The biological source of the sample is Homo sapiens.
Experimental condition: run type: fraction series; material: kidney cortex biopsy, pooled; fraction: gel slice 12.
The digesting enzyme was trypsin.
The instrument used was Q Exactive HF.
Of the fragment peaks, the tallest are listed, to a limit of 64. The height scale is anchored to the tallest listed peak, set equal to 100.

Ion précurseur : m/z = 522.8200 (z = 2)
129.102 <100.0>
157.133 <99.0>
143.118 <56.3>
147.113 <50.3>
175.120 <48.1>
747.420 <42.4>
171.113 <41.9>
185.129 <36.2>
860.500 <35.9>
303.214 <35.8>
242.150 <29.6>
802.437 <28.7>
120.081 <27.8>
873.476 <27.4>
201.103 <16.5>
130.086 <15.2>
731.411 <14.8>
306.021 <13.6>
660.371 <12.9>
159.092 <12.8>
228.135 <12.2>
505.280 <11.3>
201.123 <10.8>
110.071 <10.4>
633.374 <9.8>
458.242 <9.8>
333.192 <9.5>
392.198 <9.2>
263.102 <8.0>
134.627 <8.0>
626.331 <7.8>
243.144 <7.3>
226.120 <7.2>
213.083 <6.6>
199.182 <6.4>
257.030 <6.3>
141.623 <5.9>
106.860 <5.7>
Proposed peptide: AIINKINMK
Reliability: fairly confident
Modified residues: none
Mass error: +8.9 ppm
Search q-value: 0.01
Protein's organism: Homo sapiens
Residues the ladder does not order: A1-I2, N7-M8
Fragment matches: 147.113 [y1], 392.198 [y3], 505.280 [y4], 633.374 [y5], 747.420 [y6], 860.500 [y7], 185.129 [b2], 129.102 [y1-H2O], 130.086 [y1-NH3], 157.133 [a2]